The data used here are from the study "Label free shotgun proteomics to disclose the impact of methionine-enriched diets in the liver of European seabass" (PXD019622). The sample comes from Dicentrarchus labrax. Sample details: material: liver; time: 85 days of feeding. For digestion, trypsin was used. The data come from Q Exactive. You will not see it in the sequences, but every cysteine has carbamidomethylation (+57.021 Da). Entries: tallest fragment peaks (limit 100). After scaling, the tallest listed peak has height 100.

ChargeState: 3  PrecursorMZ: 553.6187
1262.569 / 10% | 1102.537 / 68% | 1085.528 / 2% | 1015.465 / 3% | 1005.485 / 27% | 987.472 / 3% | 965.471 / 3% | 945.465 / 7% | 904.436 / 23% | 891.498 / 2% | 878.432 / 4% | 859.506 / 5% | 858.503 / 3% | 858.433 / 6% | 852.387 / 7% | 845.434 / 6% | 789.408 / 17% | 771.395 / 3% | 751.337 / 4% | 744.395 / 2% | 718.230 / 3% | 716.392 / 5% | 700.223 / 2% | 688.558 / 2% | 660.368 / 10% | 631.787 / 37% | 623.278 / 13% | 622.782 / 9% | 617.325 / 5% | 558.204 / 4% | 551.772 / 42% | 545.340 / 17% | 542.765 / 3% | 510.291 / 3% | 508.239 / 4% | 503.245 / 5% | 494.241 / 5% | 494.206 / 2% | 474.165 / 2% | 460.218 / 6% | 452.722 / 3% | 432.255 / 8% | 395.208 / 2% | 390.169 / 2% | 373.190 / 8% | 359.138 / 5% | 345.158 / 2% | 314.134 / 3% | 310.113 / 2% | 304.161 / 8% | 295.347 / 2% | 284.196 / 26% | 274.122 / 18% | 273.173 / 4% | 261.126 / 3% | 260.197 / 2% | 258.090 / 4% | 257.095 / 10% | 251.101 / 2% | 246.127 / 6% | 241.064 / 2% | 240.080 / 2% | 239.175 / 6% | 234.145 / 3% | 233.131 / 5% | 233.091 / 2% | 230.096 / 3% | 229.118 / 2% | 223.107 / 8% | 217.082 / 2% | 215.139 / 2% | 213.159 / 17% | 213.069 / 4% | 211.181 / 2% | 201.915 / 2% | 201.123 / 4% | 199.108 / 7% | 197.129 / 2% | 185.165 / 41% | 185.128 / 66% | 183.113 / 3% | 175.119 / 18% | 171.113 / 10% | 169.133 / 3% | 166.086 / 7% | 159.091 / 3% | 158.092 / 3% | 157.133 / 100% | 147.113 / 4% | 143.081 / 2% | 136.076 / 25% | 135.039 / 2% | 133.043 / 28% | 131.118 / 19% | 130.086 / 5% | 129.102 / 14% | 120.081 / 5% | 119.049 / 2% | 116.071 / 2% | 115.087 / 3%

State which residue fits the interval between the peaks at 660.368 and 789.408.
Peak-to-peak difference 129.040; matches glutamate (E), residue mass 129.043.

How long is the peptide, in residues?
The peptide is 14 residues long.

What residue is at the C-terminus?
Arginine, symbol R.

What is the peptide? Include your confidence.
1. AIVICPTDEDLKER (prob. 0.99)

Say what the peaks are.
133.043 = imm(C(cam)); 157.133 = a2; 158.092 = y1-NH3; 171.113 = internal-PT-CO; 175.119 = y1; 185.128 = b2; 185.165 = internal-IV-CO; 199.108 = internal-PT; 201.123 = internal-DL-CO; 213.159 = internal-IV; 217.082 = internal-TD; 229.118 = internal-DL; 230.096 = internal-CP-CO; 246.127 = internal-IC-CO; 258.090 = internal-CP; 273.173 = y4 2+; 274.122 = internal-IC; 284.196 = b3; 304.161 = y2; 314.134 = internal-PTD; 359.138 = internal-CPT; 373.190 = internal-VIC; 395.208 = y6 2+; 432.255 = y3; 452.722 = y7 2+; 474.165 = internal-CPTD; 494.241 = y8-H2O 2+; 503.245 = y8 2+; 542.765 = y9-H2O 2+; 545.340 = y4; 551.772 = y9 2+; 558.204 = internal-PTDED; 622.782 = y10-H2O 2+; 623.278 = y10-NH3 2+; 631.787 = y10 2+; 660.368 = y5; 771.395 = y6-H2O; 789.408 = y6; 904.436 = y7; 987.472 = y8-H2O; 1005.485 = y8; 1102.537 = y9; 1262.569 = y10

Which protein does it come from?
Heterogeneous nuclear ribonucleoprotein U-like 1 (hnrnpul1, A0A8P4KHD6), residues 582 to 595.